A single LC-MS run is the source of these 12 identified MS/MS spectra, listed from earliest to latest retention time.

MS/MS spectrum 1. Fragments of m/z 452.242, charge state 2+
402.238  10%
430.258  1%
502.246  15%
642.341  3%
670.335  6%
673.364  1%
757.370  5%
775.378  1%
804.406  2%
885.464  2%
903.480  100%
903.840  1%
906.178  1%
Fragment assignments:
ion	m/z
y4	402.238
y6 +RD	673.364
y7 +M	804.406
b4	502.246
b6 +PA	670.335
b7 +S	757.370
a6	642.341
parent	903.480
ID: VMRDPASK 99%
Mods: none
Calculated monoisotopic mass: 902.4644 Da
Protein match: Heterogeneous nuclear ribonucleoproteins A2/B1 (HNRNPA2B1, P22626)
Location: 52-59
Order not fixed by the main ion series: R3-D4, P5-A6

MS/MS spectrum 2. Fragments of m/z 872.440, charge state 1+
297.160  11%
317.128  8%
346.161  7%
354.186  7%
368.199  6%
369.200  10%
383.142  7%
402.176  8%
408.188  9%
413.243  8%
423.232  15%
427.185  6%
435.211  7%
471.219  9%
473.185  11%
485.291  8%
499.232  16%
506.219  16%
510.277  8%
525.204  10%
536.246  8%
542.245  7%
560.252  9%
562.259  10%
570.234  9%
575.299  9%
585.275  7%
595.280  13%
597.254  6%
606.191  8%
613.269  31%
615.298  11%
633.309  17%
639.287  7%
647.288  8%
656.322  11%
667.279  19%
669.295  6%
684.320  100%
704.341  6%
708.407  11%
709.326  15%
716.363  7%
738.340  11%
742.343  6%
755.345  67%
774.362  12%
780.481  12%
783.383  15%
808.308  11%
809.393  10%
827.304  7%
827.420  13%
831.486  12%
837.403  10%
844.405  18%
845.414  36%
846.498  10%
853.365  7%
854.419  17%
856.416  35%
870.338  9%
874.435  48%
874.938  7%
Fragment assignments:
ion	m/z
y6	562.259
y7 +A	633.309
y8 +A	704.341
b5	368.199
b6 +M	499.232
b7 +N	613.269
b8 +A	684.320
b9 +A	755.345
b7-18	595.280
b8-17	667.279
b9-17	738.340
a7	585.275
a8	656.322
parent-18	854.419
int(PAAG)	297.160
int(MNA)	317.128
int(PAAGMN)	542.245
ID: APAAGMNAAV 99%
Mods: none
Calculated monoisotopic mass: 871.4222 Da
Order not fixed by the main ion series: A1-P2

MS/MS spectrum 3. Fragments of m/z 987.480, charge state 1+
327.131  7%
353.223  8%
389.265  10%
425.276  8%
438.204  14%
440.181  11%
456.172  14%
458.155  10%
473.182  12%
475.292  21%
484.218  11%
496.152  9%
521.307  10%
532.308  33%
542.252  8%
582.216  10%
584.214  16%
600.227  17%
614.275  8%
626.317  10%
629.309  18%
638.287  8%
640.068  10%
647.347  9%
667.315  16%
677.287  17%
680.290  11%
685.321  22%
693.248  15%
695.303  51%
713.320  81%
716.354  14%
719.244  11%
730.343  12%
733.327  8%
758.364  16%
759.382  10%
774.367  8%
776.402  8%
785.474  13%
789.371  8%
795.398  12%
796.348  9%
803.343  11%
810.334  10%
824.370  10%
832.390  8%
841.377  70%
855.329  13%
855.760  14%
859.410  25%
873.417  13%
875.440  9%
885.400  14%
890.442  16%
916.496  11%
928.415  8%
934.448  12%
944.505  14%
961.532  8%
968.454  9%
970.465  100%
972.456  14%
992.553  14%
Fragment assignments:
ion	m/z
y4	475.292
y5 +G	532.308
y6 +D	647.347
y7 +E	776.402
y8 +N	890.442
b4	456.172
b6 +GS	600.227
b7 +L	713.320
b8 +Q	841.377
y6-18	629.309
y7-18	758.364
y7-17	759.382
y8-17	873.417
b5-17	496.152
b6-18	582.216
b7-18	695.303
b8-17	824.370
a7	685.321
parent-17	970.465
ID: PNEDGSLQK 99%
Mods: none
Calculated monoisotopic mass: 986.4669 Da
Protein match: Heme-binding protein 1 (HEBP1, Q9NRV9)
Location: 88-96
Order not fixed by the main ion series: none

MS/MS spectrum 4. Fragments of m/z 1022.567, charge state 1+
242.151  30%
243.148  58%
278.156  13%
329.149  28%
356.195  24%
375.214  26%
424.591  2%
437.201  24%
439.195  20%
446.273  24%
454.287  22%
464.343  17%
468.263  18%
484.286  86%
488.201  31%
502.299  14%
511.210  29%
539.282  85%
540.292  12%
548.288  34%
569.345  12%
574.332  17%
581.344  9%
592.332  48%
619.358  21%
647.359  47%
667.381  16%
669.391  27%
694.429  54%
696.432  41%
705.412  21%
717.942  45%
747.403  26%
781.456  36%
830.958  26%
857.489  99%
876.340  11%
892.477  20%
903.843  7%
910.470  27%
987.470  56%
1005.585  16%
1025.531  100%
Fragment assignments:
ion	m/z
y2 +YF	329.149
y4 +PL	539.282
y5 +K	667.381
b2 +IQ	242.151
b3 +N	356.195
b4 +K	484.286
b5 +P	581.344
b6 +L	694.429
b7 +Y	857.489
y7-17	892.477
int(QNKP)	468.263
int(KPLY)	502.299
y4 M+1	540.292
ID: IQNKPLYF 99%
Mods: none
Calculated monoisotopic mass: 1021.5597 Da
Order not fixed by the main ion series: I1-Q2

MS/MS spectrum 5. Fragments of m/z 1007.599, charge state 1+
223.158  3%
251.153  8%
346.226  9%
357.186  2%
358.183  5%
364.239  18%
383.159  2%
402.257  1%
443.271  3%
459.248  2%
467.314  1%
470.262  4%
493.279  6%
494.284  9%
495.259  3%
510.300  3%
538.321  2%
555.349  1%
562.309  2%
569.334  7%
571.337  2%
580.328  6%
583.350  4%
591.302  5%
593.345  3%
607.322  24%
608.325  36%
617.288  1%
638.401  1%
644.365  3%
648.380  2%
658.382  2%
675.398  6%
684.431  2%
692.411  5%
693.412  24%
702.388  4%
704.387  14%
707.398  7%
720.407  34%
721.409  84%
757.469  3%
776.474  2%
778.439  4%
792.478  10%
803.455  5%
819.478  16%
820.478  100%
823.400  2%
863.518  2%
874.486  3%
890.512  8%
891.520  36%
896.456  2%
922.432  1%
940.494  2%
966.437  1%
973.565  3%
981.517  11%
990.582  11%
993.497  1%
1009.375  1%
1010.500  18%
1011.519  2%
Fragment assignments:
ion	m/z
y6	644.365
b2 +HI	251.153
b3 +I	364.239
b4 +E	493.279
b5 +N	607.322
b6 +I	720.407
b7 +V	819.478
b8 +A	890.512
b6-18	702.388
a2	223.158
a6	692.411
int(IIEN)	470.262
ID: HIIENIVAV 99%
Mods: none
Calculated monoisotopic mass: 1006.5811 Da
Protein match: Ribosomal L1 domain-containing protein 1 (RSL1D1, O76021)
Location: 225-233
Order not fixed by the main ion series: H1-I2

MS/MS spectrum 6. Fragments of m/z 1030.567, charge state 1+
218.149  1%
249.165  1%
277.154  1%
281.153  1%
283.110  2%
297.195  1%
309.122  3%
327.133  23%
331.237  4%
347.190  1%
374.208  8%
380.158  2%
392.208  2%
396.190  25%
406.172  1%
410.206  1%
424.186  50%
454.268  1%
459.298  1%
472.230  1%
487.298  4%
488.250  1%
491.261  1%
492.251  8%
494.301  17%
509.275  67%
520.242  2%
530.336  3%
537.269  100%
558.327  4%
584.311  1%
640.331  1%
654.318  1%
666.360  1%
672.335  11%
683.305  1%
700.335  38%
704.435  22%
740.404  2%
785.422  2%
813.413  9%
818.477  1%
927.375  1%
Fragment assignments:
ion	m/z
y2 +AK	218.149
y3 +L	331.237
y4 +Y	494.301
y6 +PL	704.435
y7 +N	818.477
b3 +[Gln->pyro-Glu]-QTN	327.133
b4 +P	424.186
b5 +L	537.269
b6 +Y	700.335
b7 +L	813.413
b4-18	406.172
b5-17	520.242
b6-17	683.305
a4	396.190
a5	509.275
a6	672.335
a7	785.422
int(LY-28)	249.165
int(LY)	277.154
int(PLY)	374.208
int(PLYL)	487.298
int(NPLY)	488.250
int(PLYLA)	558.327
ID: [Gln->pyro-Glu]-QTNPLYLAK 99%
Mods: cyclisation to pyroglutamate on the N-terminus
Calculated monoisotopic mass: 1029.5495 Da
Protein match: Ras GTPase-activating-like protein IQGAP2 (IQGAP2, Q13576)
Location: 893-901
Order not fixed by the main ion series: Q1-T2, A8-K9

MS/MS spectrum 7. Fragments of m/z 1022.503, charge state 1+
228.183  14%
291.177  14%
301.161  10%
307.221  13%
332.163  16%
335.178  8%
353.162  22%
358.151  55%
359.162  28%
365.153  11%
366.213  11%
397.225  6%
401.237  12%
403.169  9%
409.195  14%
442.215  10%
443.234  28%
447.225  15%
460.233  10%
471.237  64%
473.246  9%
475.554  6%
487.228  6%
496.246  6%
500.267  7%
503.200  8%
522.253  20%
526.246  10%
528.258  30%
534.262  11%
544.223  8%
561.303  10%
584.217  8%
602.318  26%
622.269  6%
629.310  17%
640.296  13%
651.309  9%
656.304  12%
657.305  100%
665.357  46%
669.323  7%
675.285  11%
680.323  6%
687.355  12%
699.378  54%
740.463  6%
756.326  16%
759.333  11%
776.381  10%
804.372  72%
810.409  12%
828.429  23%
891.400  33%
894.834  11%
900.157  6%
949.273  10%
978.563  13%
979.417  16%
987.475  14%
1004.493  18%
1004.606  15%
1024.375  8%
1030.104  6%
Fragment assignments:
ion	m/z
y3 +FSI	366.213
y6 +LGE	665.357
y7 +Y	828.429
b3 +GHY	358.151
b4 +L	471.237
b5 +G	528.258
b6 +E	657.305
b7 +F	804.372
b8 +S	891.400
y5-18	534.262
y7-18	810.409
a5	500.267
a6	629.310
a7	776.381
parent-18	1004.493
int(LGEF)	447.225
ID: GHYLGEFSI 99%
Mods: none
Calculated monoisotopic mass: 1021.4869 Da
Protein match: Small ribosomal subunit protein uS19 (RPS15, P62841)
Location: 113-121
Order not fixed by the main ion series: G1-H2

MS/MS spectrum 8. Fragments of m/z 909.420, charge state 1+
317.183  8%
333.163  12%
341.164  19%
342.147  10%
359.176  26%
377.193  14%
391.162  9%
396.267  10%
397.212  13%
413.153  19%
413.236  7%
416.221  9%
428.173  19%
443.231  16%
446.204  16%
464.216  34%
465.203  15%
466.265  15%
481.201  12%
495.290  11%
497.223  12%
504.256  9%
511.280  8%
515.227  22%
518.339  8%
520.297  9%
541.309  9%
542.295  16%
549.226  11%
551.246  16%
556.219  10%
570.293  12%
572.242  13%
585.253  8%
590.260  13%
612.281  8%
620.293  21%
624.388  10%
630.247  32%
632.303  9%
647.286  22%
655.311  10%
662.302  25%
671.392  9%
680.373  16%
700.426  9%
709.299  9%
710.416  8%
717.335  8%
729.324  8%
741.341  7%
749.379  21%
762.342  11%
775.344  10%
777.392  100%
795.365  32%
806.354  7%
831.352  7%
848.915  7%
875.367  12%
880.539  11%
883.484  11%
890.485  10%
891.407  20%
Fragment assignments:
ion	m/z
y4	377.193
y5 +S	464.216
y6 +S	551.246
y8 +PF	795.365
b3 +NPF	359.176
b4 +S	446.204
b6 +SG	590.260
b7 +G	647.286
b5-18	515.227
b6-18	572.242
b7-17	630.247
parent-18	891.407
ID: NPFSSGGPF 99%
Mods: none
Calculated monoisotopic mass: 908.4028 Da
Protein match: DnaJ homolog subfamily C member 3 (DNAJC3, Q13217)
Location: 489-497
Order not fixed by the main ion series: P2-F3, P8-F9

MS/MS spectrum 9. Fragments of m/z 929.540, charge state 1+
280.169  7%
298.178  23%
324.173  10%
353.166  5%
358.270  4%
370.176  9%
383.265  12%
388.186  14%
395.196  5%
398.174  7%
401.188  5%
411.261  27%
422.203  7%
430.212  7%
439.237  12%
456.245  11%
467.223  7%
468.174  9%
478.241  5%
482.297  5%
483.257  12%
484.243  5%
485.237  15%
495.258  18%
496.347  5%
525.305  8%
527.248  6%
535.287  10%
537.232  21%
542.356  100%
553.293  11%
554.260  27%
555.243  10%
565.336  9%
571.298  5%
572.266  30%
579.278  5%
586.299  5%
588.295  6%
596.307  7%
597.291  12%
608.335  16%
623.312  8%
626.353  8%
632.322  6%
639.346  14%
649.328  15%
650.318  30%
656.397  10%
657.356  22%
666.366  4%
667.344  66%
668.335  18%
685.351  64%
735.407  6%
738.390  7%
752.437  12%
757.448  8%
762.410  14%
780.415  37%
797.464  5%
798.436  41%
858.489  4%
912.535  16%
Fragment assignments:
ion	m/z
y3 +LIL	358.270
y5 +PS	542.356
y6 +N	656.397
y7 +T	757.448
y8 +T	858.489
b4	388.186
b5 +P	485.237
b6 +S	572.266
b7 +L	685.351
b8 +I	798.436
b4-18	370.176
b5-18	467.223
b6-18	554.260
b6-17	555.243
b7-18	667.344
b7-17	668.335
b8-18	780.415
a7	657.356
int(PSL-18)	280.169
int(PSL)	298.178
int(PSLI)	411.261
ID: ATTNPSLIL 99%
Mods: none
Calculated monoisotopic mass: 928.5229 Da
Protein match: Transaldolase (TALDO1, P37837)
Location: 42-50
Order not fixed by the main ion series: none

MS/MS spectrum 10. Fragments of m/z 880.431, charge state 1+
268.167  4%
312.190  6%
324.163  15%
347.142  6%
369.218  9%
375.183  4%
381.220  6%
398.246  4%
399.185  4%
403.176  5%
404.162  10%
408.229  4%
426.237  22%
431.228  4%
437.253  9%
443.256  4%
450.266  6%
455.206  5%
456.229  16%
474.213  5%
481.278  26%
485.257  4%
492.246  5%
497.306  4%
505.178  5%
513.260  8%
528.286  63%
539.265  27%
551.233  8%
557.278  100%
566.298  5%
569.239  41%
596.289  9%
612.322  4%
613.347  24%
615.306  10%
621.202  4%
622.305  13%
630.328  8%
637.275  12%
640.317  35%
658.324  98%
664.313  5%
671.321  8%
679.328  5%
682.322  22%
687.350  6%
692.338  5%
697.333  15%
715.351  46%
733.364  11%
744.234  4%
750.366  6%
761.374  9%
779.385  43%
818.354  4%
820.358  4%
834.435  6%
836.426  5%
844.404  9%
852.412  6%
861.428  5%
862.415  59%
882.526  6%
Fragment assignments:
ion	m/z
y3 +TGF	324.163
y4 +M	455.206
y6 +GG	569.239
y7 +L	682.322
y8 +P	779.385
b3 +TPL	312.190
b4 +G	369.218
b5 +G	426.237
b6 +M	557.278
b7 +T	658.324
b8 +G	715.351
y6-18	551.233
y7-18	664.313
y8-18	761.374
b5-18	408.229
b6-18	539.265
b7-18	640.317
b8-18	697.333
a5	398.246
a7	630.328
a8	687.350
parent-18	862.415
int(PLG)	268.167
int(GGMT)	347.142
int(PLGGM)	456.229
ID: TPLGGMTGF 99%
Mods: none
Calculated monoisotopic mass: 879.4160 Da
Protein match: Splicing factor 3B subunit 1 (SF3B1, O75533)
Location: 436-444
Order not fixed by the main ion series: none

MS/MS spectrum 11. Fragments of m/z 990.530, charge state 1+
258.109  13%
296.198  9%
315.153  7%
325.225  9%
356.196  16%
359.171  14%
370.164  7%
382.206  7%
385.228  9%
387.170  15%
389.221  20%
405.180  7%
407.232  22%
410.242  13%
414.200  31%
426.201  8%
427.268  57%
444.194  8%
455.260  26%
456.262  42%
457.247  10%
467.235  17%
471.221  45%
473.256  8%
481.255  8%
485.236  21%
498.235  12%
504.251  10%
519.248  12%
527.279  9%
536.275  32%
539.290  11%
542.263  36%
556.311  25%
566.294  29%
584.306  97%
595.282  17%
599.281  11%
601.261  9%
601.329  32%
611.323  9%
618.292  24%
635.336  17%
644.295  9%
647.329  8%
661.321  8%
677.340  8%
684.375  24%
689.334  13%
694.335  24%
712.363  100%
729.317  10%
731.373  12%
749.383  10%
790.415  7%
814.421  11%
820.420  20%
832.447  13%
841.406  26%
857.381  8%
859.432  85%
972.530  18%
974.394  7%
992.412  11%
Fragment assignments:
ion	m/z
y3 +QFI	407.232
y4 +E	536.275
y5 +V	635.336
y7 +GG	749.383
y8 +A	820.420
b5	356.196
b6 +V	455.260
b7 +E	584.306
b8 +Q	712.363
b9 +F	859.432
y3-18	389.221
y7-18	731.373
b7-18	566.294
b9-18	841.406
a6	427.268
a7	556.311
a8	684.375
parent-18	972.530
int(EQ)	258.109
int(EQF-18)	387.170
int(EQF)	405.180
int(GVEQ)	414.200
int(VEQF)	504.251
ID: GLAGGVEQFI 99%
Mods: none
Calculated monoisotopic mass: 989.5182 Da
Protein match: CD9 antigen (CD9, P21926)
Location: 154-163
Order not fixed by the main ion series: G1-L2

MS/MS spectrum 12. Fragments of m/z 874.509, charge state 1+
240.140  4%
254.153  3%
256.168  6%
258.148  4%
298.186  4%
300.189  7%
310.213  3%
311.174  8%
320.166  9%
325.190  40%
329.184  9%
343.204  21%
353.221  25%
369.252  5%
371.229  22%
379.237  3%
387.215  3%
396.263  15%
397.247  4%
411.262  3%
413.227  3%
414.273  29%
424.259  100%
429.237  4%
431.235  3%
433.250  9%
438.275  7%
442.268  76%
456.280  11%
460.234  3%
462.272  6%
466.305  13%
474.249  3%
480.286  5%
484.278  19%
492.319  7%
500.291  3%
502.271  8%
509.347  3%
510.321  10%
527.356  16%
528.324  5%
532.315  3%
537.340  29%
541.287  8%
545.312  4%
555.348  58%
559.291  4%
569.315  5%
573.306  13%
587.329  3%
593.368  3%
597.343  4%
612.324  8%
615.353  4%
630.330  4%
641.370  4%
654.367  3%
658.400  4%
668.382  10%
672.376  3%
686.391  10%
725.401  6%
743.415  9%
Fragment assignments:
ion	m/z
y3 +MGL	320.166
y4 +I	433.250
y5 +V	532.315
b3 +ALA	256.168
b4 +S	343.204
b5 +V	442.268
b6 +I	555.348
b7 +M	686.391
b8 +G	743.415
y7-18	672.376
b4-18	325.190
b5-18	424.259
b6-18	537.340
b7-18	668.382
b8-18	725.401
a5	414.273
a6	527.356
a7	658.400
int(ASV-18)	240.140
int(ASV)	258.148
int(SVI)	300.189
int(LASV)	371.229
int(SVIM)	431.235
ID: ALASVIMGL 99%
Mods: none
Calculated monoisotopic mass: 873.4994 Da
Order not fixed by the main ion series: A1-A3

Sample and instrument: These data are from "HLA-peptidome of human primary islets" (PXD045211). Sample species: Homo sapiens. The study asks how interferon-alpha changes the HLA class I peptide repertoire presented by pancreatic beta cells, relevant to type 1 diabetes. This dataset holds the validation arm: HLA-I-bound peptides eluted from untreated primary human islet preparations from two non-diabetic donors, each injected twice. Sample details: material: pancreatic islets; clinical group: non-diabetic donor; treatment: none (untreated); extract: HLA class I-bound peptides (W6/32 immunoprecipitation). Digestion enzyme: none used. Source instrument: timsTOF SCP.